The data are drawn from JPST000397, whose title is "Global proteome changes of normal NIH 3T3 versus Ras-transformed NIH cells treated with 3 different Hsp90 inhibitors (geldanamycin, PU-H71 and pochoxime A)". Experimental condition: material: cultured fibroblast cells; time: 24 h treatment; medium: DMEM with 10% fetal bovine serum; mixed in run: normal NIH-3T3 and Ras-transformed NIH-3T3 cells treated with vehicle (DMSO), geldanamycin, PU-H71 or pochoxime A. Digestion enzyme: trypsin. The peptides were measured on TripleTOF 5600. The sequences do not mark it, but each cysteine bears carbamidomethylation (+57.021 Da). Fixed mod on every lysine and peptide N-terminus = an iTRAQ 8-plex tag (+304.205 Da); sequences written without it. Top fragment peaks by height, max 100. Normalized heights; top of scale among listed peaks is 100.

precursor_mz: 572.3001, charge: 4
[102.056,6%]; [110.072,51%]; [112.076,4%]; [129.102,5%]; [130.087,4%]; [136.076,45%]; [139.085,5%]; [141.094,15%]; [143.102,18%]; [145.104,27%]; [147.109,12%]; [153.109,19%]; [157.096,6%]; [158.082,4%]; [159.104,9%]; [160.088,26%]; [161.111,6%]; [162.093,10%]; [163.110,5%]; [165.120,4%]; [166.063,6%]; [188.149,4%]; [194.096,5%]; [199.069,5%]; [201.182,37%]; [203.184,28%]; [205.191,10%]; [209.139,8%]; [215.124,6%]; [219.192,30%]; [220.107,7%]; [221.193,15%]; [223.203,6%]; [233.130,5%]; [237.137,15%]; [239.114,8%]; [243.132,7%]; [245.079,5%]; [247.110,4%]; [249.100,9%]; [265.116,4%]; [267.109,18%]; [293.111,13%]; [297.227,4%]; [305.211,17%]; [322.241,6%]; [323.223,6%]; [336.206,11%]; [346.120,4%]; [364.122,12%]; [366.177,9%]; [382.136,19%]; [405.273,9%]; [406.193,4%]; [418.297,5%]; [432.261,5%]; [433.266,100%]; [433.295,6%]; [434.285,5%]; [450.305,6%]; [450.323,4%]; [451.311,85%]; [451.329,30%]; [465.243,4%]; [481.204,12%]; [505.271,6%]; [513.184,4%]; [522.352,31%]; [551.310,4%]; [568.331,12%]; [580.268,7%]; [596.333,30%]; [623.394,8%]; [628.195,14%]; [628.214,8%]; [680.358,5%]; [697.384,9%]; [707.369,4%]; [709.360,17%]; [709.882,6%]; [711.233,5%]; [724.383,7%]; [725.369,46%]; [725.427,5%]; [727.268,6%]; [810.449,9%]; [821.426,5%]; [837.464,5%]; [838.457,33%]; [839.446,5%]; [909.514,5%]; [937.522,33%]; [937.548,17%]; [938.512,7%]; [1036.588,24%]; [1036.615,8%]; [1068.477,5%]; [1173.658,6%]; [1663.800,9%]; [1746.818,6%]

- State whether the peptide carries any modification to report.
  Nope.

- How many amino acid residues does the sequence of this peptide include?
  14 residues.

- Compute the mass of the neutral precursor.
  Neutral mass = 4 × (m/z − 1.00728) = 2285.171 Da.

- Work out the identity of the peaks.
    451.31 y1 +K
  522.35 y2 +A
  623.39 y3 +T
  433.27 b1 +Q
  596.33 b2 +Y
  725.37 b3 +E
  838.46 b4 +L
  937.52 b5 +V
  1036.59 b6 +V
  1173.66 b7 +H
  709.36 b9++ +ED
  1663.80 b11 +MD
  434.29 y1-NH3
  707.37 b3-H2O
  821.43 b4-NH3
  1746.82 b12-H2O
  405.27 a1
  568.33 a2
  697.38 a3
  239.11 int HE-CO
  243.13 int EL
  265.12 int YE-CO
  267.11 int HE
  293.11 int YE
  366.18 int VHE
  406.19 int YEL
  465.24 int VVHE
  481.20 int VHED
  102.06 immonium E
  110.07 immonium H
  136.08 immonium Y
  305.21 intact tag

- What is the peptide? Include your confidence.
  1. QYELVVHEDMDTAK: 99%

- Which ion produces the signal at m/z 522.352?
  Ion: y2. m/z: 522.352. Corresponds to the last 2 residues (AK), charge 1+.

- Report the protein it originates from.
  NADPH--cytochrome P450 reductase (Por, P37040), residues 244 to 257.

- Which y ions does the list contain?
  y1, y2 and y3.